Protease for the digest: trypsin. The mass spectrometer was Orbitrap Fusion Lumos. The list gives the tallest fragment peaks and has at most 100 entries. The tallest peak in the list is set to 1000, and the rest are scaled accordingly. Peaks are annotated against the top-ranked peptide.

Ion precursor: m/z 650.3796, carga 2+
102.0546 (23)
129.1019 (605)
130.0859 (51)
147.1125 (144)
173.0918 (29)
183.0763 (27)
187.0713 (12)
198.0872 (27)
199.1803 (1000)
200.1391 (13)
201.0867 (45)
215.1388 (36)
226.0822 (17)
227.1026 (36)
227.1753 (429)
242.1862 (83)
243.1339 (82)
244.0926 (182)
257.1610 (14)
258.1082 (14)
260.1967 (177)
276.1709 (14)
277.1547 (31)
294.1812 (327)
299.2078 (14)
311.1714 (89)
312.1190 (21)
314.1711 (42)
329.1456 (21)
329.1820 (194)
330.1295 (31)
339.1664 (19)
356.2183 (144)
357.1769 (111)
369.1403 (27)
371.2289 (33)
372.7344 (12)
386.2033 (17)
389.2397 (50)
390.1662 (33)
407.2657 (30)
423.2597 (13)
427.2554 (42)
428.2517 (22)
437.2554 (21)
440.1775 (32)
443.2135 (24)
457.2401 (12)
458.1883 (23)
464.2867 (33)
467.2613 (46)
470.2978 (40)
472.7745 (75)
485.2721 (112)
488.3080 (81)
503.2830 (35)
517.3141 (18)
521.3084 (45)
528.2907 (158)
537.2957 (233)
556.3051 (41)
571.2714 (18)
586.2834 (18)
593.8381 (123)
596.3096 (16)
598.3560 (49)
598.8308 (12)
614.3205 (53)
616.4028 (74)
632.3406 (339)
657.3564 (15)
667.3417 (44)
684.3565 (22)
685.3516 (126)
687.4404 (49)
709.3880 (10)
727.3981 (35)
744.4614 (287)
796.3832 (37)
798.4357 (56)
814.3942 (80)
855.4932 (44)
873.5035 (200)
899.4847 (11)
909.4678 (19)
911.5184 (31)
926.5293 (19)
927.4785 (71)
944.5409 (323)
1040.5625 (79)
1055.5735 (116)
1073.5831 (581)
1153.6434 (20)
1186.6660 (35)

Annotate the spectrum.
147.1125 -> y1 +K, 260.1967 -> y2 +L, 389.2397 -> y3 +E, 488.3080 -> y4 +V, 616.4028 -> y5 +K, 687.4404 -> y6 +A, 744.4614 -> y7 +G, 372.7344 -> y7^2, 873.5035 -> y8 +E, 437.2554 -> y8^2, 944.5409 -> y9 +A, 472.7745 -> y9^2, 1073.5831 -> y10 +E, 537.2957 -> y10^2, 1186.6660 -> y11 +I, 593.8381 -> y11^2, 227.1753 -> b2 +LI, 356.2183 -> b3 +E, 427.2554 -> b4 +A, 684.3565 -> b7 +EGA, 911.5184 -> b9 +KV, 1040.5625 -> b10 +E, 1153.6434 -> b11 +L, 129.1019 -> y1-H2O, 130.0859 -> y1-NH3, 242.1862 -> y2-H2O, 371.2289 -> y3-H2O, 470.2978 -> y4-H2O, 855.4932 -> y8-H2O, 428.2517 -> y8-H2O^2, 926.5293 -> y9-H2O, 1055.5735 -> y10-H2O, 528.2907 -> y10-H2O^2, 199.1803 -> a2, 173.0918 -> int(EA-CO), 183.0763 -> int(EA-H2O), 187.0713 -> int(EG), 200.1391 -> int(AK), 201.0867 -> int(EA), 215.1388 -> int(IE-CO), 243.1339 -> int(IE), 257.1610 -> int(GAK), 258.1082 -> int(AEG), 299.2078 -> int(AKV), 312.1190 -> int(EAE-H2O), 314.1711 -> int(IEA), 329.1456 -> int(AEGA), 330.1295 -> int(EAE), 386.2033 -> int(EGAK), 443.2135 -> int(IEAE), 102.0546 -> immonium E

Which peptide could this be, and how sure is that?
LIEAEGAKVELK [very high]

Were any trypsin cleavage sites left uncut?
Total missed: 1 (after K8).

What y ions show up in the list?
y1, y2, y3, y4, y5, y6, y7, y8, y9, y10 and y11.

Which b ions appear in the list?
b2, b3, b4, b7, b9, b10 and b11.

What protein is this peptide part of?
Large ribosomal subunit protein bL12 (rplL, A0A0S3UJD0), residues 115 to 126.